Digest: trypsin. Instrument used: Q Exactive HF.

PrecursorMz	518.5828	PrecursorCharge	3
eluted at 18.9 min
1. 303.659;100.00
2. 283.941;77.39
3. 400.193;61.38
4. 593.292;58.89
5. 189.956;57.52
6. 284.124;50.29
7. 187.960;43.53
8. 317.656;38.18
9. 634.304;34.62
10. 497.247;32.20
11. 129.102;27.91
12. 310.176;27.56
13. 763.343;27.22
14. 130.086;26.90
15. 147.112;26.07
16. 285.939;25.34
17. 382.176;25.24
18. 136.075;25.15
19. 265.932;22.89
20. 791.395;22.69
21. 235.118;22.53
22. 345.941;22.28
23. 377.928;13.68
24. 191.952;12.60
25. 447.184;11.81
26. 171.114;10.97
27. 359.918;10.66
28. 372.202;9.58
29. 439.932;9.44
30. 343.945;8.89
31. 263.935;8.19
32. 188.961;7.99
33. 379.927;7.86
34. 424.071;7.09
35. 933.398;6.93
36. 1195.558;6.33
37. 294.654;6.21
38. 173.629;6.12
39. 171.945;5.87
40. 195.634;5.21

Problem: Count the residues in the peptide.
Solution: A total of 13 residues.

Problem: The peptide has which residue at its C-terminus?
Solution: K (lysine).

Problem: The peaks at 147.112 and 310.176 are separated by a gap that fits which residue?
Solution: That is a gap of 163.064, so it matches tyrosine (Y) (residue mass 163.063).

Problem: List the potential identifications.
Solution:
1. RNEPHEPTPGEYK (confidence 0.99)

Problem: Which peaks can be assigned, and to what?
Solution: y1-H2O at 129.102; y1-NH3 at 130.086; Y immonium at 136.075; y1 at 147.112; PH internal at 235.118; PGE internal at 284.124; y2 at 310.176; b5^2+ at 317.656; a3 at 372.202; b6^2+ at 382.176; b3 at 400.193; PGEY internal at 447.184; b4 at 497.247; y5 at 593.292; b5 at 634.304; b6 at 763.343; y7 at 791.395

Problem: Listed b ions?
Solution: b3, b4, b5 and b6.

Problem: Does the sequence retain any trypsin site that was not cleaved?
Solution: Count: 1. Location: after R1.